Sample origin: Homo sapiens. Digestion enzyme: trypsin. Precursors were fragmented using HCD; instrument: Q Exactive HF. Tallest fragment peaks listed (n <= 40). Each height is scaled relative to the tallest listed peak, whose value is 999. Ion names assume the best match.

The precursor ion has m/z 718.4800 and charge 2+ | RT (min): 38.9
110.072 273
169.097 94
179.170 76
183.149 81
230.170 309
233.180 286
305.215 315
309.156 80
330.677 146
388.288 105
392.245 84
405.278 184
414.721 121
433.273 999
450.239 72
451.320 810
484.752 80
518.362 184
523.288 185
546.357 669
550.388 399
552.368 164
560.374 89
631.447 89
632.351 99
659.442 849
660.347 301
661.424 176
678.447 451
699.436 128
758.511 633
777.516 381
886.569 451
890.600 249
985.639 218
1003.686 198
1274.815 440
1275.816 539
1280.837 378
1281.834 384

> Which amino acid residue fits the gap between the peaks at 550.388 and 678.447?
Taking the difference yields 128.059, in agreement with glutamine (Q), residue mass 128.059.

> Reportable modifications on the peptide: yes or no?
Yes - a TMTpro tag on the N-terminus and a TMTpro tag on K7.

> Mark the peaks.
{"y1": 451.32, "y2": 550.39, "y3": 678.45, "y4": 777.52, "y5": 890.60, "y6": 1003.69, "b1": 433.27, "b2": 546.36, "b3": 659.44, "b4": 758.51, "b5": 886.57, "b6": 985.64, "y3-NH3": 661.42, "a1": 405.28, "a2": 518.36, "a3": 631.45, "cleaved tag": 305.22}

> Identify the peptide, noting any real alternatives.
[+304.2071]-QILVQVK[+304.2071] [0.95]

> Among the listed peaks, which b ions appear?
b1, b2, b3, b4, b5 and b6.

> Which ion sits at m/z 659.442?
The signal at m/z 659.442 is annotated b3: the first 3 residues (QIL), charge 1+.